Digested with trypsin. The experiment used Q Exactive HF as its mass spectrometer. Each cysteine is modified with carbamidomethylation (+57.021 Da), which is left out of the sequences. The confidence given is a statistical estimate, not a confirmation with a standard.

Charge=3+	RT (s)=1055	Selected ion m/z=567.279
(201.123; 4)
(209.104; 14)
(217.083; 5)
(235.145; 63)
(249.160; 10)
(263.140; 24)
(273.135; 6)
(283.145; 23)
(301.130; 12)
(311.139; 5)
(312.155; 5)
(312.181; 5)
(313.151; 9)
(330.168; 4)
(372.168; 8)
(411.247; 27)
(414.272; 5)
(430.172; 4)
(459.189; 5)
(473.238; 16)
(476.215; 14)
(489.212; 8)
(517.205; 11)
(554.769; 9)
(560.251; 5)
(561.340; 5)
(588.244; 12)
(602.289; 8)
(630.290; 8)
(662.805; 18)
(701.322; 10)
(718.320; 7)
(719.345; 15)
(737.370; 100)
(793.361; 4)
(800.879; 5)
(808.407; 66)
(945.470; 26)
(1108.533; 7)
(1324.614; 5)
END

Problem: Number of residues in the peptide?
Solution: Residue count: 14.

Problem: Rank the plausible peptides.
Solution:
1) VYISEYHAPNDVHR [99%]

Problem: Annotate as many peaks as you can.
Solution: 737.370 y6, 808.407 y7, 235.145 a2, 411.247 y3, 945.470 y8, 263.140 b2, 662.805 y11^2, 473.238 y8^2, 719.345 y12^2, 209.104 HA internal, 301.130 YH internal, 517.205 SEYH internal, 554.769 y9^2, 372.168 YHA internal, 1108.533 y9, 273.135 YH-CO internal, 312.155 ISE-H2O internal, 800.879 y13^2, 312.181 y2, 1324.614 y11, 217.083 SE internal, 430.172 EYH internal, 201.123 IS internal, 330.168 ISE internal

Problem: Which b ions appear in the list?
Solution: b2.

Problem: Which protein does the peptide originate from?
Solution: Acidic juvenile hormone-suppressible protein 1 (LOC113516266, A0ABM3N002), residues 632 to 645; the same sequence is also encoded elsewhere (other genes: 1).

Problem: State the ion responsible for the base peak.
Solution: At m/z 737.370: y6, corresponding to the last 6 residues (PNDVHR), charge 1+.